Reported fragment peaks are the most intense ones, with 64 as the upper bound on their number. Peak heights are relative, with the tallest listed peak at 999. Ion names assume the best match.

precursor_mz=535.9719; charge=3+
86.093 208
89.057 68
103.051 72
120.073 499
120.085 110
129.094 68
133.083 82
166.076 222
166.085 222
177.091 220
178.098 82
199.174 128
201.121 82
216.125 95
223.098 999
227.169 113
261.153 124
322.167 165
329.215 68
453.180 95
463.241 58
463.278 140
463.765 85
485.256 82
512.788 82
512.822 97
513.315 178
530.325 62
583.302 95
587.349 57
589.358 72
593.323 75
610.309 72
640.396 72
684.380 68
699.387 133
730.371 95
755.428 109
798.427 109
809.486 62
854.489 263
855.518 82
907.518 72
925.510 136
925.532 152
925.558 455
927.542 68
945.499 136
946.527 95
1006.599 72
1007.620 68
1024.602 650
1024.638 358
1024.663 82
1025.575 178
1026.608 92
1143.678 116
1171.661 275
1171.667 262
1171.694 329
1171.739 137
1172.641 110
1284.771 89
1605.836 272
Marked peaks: 166.085 (y_1), 329.215 (internal LSK), 755.428 (b_7), 854.489 (b_8), 907.518 (b_9-18), 925.532 (b_9), 1006.599 (b_10-18), 1024.602 (b_10), 1143.678 (a_11), 1171.667 (b_11)
Peptide call: LLSKPESVAVFIVGF (almost certain, 99%)
Monoisotopic mass: 1604.9178 Da
Precursor error: -14.9 ppm

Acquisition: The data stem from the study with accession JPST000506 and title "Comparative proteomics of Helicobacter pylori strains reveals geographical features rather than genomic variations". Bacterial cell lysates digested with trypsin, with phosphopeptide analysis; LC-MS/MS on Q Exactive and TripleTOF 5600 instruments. Experimental condition: organism: Helicobacter pylori. Digested with trypsin.